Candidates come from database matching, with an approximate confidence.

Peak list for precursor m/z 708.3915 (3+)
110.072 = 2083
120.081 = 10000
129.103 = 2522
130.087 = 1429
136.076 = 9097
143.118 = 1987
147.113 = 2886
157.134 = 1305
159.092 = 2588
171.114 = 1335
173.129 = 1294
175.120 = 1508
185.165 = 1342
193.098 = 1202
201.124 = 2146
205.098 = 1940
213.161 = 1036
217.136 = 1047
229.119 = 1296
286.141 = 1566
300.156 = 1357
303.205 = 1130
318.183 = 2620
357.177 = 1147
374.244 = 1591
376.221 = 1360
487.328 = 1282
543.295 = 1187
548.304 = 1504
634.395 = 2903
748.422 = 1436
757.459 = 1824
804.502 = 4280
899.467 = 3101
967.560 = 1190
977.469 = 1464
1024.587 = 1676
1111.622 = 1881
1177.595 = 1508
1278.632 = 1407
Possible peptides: {"LGPFQLQDLSGYGIFLAGVK": "99%"}
Elemental formula: C101H155N23O27 | Precursor mass error: +3.0 ppm | Bonds covered: 12 of 19 | Measured neutral mass: 2122.153 Da | Order not fixed by the main ion series: L1-G2, P3-Q5, L6-D8, G13-I14, G18-V19
What each peak is: 120.081 (immonium F); 129.103 (y1-H2O); 130.087 (y1-NH3); 136.076 (immonium Y); 143.118 (a2); 147.113 (y1); 171.114 (b2); 173.129 (internal LS-CO); 201.124 (internal LS); 229.119 (internal DL); 303.205 (y3); 318.183 (internal GIF); 357.177 (internal LQD); 374.244 (y4); 487.328 (y5); 543.295 (b5); 634.395 (y6); 804.502 (y8); 899.467 (b8); 967.560 (y9); 1024.587 (y10); 1111.622 (y11)

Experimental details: Proteins were digested with trypsin. Tandem mass spectra were obtained by HCD.